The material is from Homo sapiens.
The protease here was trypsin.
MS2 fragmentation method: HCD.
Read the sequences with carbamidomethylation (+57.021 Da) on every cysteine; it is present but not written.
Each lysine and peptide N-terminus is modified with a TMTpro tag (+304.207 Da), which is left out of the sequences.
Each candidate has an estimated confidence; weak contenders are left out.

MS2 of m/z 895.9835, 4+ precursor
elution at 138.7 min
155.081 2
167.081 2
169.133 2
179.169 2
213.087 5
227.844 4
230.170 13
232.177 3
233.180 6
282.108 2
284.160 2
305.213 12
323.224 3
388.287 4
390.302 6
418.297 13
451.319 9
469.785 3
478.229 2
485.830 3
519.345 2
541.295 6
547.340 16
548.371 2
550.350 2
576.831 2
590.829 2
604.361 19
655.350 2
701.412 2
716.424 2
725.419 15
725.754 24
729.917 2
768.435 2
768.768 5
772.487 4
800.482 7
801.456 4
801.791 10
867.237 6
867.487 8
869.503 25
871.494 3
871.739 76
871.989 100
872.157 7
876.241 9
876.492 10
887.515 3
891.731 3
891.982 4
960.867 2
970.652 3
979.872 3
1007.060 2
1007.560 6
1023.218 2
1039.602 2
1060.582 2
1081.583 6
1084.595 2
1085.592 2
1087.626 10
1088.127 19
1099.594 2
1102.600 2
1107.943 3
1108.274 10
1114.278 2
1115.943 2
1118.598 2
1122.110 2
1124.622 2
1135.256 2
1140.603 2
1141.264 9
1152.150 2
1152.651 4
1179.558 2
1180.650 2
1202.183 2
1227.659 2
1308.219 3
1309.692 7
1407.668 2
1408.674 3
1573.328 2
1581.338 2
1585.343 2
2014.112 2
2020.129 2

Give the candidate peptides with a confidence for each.
1. LEGPVS[+79.9663]PDVEPGKEETEESKK	firm

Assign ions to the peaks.
305.213 -> cleaved tag, 390.302 -> a(1), 418.297 -> b(1), 451.319 -> y(1), 485.830 -> y(3)^2+, 519.345 -> a(2), 547.340 -> b(2), 550.350 -> y(4)^2+, 604.361 -> b(3), 701.412 -> b(4), 716.424 -> int EPGK, 725.419 -> y(11)^3+, 725.754 -> y(11)^3+ iso1, 729.917 -> y(7)^2+, 768.435 -> y(12)^3+, 772.487 -> a(5), 800.482 -> b(5), 801.456 -> y(13)^3+, 801.791 -> y(13)^3+ iso1, 869.503 -> b(6)-H3PO4, 871.494 -> precursor-H3PO4^4+, 872.157 -> y(15)^3+, 891.731 -> precursor-NH3^4+, 891.982 -> precursor-NH3^4+ iso1, 970.652 -> y(3), 1081.583 -> b(8)-H3PO4, 1087.626 -> y(11)^2+, 1088.127 -> y(11)^2+ iso1, 1152.150 -> y(12)^2+, 1152.651 -> y(12)^2+ iso1, 1179.558 -> b(8), 1180.650 -> b(9)-H3PO4, 1309.692 -> b(10)-H3PO4, 1407.668 -> b(10), 1408.674 -> b(10) iso1